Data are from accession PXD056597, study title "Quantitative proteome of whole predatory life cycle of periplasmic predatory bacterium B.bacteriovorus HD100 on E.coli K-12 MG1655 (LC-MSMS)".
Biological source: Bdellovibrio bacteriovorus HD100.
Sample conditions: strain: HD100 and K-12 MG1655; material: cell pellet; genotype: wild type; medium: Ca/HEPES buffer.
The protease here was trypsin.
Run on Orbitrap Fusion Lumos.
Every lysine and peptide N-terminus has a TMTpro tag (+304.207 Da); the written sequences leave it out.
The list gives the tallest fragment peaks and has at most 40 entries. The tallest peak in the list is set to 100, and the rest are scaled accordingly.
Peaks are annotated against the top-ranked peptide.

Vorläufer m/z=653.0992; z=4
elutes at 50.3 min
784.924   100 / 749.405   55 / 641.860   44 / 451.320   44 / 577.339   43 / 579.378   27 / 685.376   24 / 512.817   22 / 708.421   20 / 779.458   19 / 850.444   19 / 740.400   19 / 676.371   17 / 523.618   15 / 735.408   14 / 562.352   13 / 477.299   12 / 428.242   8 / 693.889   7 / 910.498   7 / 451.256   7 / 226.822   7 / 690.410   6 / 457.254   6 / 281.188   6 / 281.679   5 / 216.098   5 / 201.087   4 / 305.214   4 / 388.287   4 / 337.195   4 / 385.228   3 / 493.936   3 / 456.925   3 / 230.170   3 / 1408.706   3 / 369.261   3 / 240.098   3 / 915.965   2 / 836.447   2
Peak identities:
m/z 451.32: y(1) +K
m/z 579.38: y(2) +Q
m/z 708.42: y(3) +E
m/z 779.46: y(4) +A
m/z 910.50: y(5) +M
m/z 369.26: b(1)++ +K
m/z 477.30: b(3)++ +SE
m/z 512.82: b(4)++ +A
m/z 577.34: b(5)++ +E
m/z 641.86: b(6)++ +E
m/z 685.38: b(7)++ +S
m/z 749.41: b(8)++ +Q
m/z 784.92: b(9)++ +A
m/z 850.44: b(10)++ +M
m/z 915.97: b(11)++ +M
m/z 562.35: y(2)-NH3
m/z 281.68: y(2)-NH3++
m/z 690.41: y(3)-H2O
m/z 676.37: b(7)-H2O++
m/z 740.40: b(8)-H2O++
m/z 201.09: internal-EA
m/z 216.10: internal-SQ
m/z 305.21: whole tag
Sequence: KSEAEESQAMMAEQK (near certain, 99%)
PTMs: only the fixed ones; Theoretical neutral mass: 2608.3658 Da; Error: +0.7 ppm; Cleavages seen: 13 of 14; Protein's organism: Bdellovibrio bacteriovorus; Observed mass: 2608.368 Da